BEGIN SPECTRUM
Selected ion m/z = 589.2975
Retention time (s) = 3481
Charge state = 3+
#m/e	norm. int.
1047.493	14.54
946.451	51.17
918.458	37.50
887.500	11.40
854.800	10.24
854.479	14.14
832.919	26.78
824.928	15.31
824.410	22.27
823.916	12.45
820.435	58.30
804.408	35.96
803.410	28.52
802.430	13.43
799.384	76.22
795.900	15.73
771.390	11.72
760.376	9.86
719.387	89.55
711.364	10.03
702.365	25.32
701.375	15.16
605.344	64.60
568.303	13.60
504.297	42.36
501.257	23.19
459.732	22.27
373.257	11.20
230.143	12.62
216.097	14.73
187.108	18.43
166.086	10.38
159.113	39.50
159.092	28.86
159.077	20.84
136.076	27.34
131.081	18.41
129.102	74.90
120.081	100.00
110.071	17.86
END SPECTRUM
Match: TGWRPGSGFTNTMRVV
Probability correct: 0.99
Close rivals: nothing close
Theoretical neutral mass: 1764.8730 Da | Intensity explained: 74% | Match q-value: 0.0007 | Protein's organism: Homo sapiens | Neutral mass: 1764.871 Da | Order taken from the database: P5-G8, R14-V16
Annotated peaks:
120.081,imm. F
131.081,a2
159.077,b2
159.092,imm. W
216.097,internal-TN
373.257,y3
501.257,b4
504.297,y4
605.344,y5
701.375,y6-18
702.365,y6-17
711.364,y13(2+)
719.387,y6
771.390,a8
795.900,y14-17(2+)
799.384,b8
802.430,y7-18
803.410,y7-17
804.408,y14(2+)
820.435,y7
823.916,y15-18(2+)
824.410,y15-17(2+)
832.919,y15(2+)
918.458,a9
946.451,b9
1047.493,b10

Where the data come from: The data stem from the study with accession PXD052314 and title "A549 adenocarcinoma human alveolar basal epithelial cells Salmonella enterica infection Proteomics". The study covers Escherichia coli and Homo sapiens. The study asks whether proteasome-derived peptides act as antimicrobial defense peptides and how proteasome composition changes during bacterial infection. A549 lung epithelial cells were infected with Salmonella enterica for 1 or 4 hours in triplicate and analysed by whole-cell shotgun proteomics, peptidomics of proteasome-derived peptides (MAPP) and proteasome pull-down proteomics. A549 cells infected with Salmonella enterica; MAPP proteasome-peptide isolation, proteasome pull-down and whole-cell extract; trypsin digestion for shotgun; label-free LC-MS/MS on Orbitrap Exploris 480. Recorded for this sample: strain: A549; material: cells. These are peptides measured without any protease digest. Precursors were fragmented using HCD; instrument: Orbitrap Exploris 480.